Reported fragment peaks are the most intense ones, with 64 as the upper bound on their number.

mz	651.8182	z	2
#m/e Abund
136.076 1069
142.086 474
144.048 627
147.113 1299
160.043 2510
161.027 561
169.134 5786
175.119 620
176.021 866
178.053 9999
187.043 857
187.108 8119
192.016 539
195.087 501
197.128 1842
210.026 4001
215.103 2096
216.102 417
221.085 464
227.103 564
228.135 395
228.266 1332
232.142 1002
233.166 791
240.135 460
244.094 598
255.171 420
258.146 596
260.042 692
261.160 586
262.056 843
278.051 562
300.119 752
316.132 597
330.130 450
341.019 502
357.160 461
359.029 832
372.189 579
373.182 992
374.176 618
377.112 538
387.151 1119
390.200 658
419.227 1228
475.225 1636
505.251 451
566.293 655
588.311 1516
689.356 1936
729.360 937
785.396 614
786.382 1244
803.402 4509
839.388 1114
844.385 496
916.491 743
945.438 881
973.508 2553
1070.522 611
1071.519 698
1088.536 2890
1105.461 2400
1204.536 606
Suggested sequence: DVDGLNTINEGR [99%]
Modifications: none; Chemical formula: C52H87N17O22; Calculated monoisotopic mass: 1301.6212 Da; Intensity explained: 37%; Bond coverage: 9 of 11; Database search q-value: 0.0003; Source protein: Enolase-phosphatase E1 (DBV15_09236, A0A4S2KQX2)
Interpreted peaks:
m/z 175.119: y_1
m/z 187.108: a_2
m/z 215.103: b_2
m/z 232.142: y_2
m/z 330.130: b_3
m/z 387.151: b_4
m/z 475.225: y_4
m/z 588.311: y_5
m/z 689.356: y_6
m/z 785.396: y_7-H2O
m/z 786.382: y_7-NH3
m/z 803.402: y_7
m/z 916.491: y_8
m/z 973.508: y_9
m/z 1070.522: y_10-H2O
m/z 1071.519: y_10-NH3
m/z 1088.536: y_10

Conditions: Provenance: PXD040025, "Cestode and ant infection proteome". Taxon: Temnothorax nylanderi. Proteins were digested with trypsin. MS/MS on Q Exactive HF, fragmentation by HCD.